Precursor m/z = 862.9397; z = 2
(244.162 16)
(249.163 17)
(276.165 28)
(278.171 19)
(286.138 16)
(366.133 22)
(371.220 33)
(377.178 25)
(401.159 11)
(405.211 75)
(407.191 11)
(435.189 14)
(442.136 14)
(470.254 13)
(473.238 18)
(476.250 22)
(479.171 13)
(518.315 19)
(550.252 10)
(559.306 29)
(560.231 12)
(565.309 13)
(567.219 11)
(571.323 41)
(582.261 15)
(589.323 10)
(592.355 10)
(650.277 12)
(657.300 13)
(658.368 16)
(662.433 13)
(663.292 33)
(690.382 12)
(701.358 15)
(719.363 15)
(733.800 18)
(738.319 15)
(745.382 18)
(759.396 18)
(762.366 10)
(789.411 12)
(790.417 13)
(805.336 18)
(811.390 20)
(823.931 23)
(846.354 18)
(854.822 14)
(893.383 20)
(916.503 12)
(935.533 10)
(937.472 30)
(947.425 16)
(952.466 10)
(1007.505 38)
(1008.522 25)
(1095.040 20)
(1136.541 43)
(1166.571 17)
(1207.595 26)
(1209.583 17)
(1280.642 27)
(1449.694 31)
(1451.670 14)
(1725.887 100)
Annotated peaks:
ion	m/z
y(2)	244.162
y(5)	559.306
y(6)	658.368
y(9)	1007.505
y(10)	1136.541
y(11)	1207.595
y(13)	1449.694
b(2)	276.165
b(3)	405.211
b(5)	589.323
b(7)	789.411
b(8)	952.466
b(10)	1166.571
b(5)-H2O	571.323
b(6)-NH3	701.358
Shortlist:
1. FKEIAEAYDVLSDPK (confident, 99%)
Calculated monoisotopic mass: 1723.8669 Da
Share of listed intensity explained: 31%
Cleavages seen: 10 of 14
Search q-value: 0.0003
Protein: DnaJ homolog subfamily B member 5 (Dnajb5, O89114)

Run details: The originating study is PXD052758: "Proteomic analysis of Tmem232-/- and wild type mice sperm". The sample was prepared from Mus musculus. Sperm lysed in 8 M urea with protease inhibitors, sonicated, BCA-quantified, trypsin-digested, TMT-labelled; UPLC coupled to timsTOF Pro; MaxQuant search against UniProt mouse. Sample details: material: sperm from caudal epididymis; time: 8 weeks old; multiplexed genotypes: Tmem232 knockout and wild type. Peptides were produced with trypsin as the protease. MS/MS acquired on timsTOF Pro. The peak lists were processed by MaxQuant, which moves fragments of known charge to their 1+ m/z.